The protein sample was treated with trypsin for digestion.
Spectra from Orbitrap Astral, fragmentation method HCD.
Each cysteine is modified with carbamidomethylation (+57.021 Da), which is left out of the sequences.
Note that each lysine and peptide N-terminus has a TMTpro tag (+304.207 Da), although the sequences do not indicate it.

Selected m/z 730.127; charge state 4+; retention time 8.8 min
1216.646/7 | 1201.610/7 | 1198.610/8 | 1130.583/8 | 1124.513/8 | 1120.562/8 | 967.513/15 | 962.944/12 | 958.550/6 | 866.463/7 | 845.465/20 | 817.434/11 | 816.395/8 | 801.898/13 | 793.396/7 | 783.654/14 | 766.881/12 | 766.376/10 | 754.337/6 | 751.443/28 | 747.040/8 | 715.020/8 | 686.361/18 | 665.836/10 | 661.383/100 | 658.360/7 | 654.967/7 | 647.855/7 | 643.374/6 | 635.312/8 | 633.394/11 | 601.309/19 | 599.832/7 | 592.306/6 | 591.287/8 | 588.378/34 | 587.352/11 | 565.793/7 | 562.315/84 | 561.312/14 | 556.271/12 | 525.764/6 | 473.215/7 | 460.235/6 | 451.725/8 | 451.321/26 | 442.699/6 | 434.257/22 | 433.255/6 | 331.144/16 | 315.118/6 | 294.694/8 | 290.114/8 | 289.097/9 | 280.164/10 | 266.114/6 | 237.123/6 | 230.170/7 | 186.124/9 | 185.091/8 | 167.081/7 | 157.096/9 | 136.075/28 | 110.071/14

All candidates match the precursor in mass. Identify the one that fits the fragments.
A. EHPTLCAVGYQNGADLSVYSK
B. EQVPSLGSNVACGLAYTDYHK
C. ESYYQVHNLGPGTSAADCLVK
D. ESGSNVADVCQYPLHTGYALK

B
Matching b and y ions: 2 for A, 19 for B, 2 for C and 2 for D.

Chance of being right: 99%
What each peak is: 110.071: H immonium | 136.075: Y immonium | 157.096: internal-PS-CO | 167.081: internal-PS-H2O | 185.091: internal-PS | 289.097: internal-ACG | 294.694: y2++ | 331.144: internal-VAC | 434.257: b1 | 451.321: y1 | 556.271: internal-PSLGSN | 562.315: b2 | 565.793: y6++ | 588.378: y2 | 592.306: y7-H2O++ | 601.309: y7++ | 633.394: a3 | 643.374: b3-H2O | 661.383: b3 | 686.361: y9++ | 751.443: y3 | 766.376: y10++ | 766.881: y10++ iso1 | 801.898: y11++ | 845.465: b5 | 866.463: y4 | 958.550: b6 | 967.513: y5 | 1120.562: y18-NH3++ | 1130.583: y6 | 1201.610: y7 | 1216.646: b9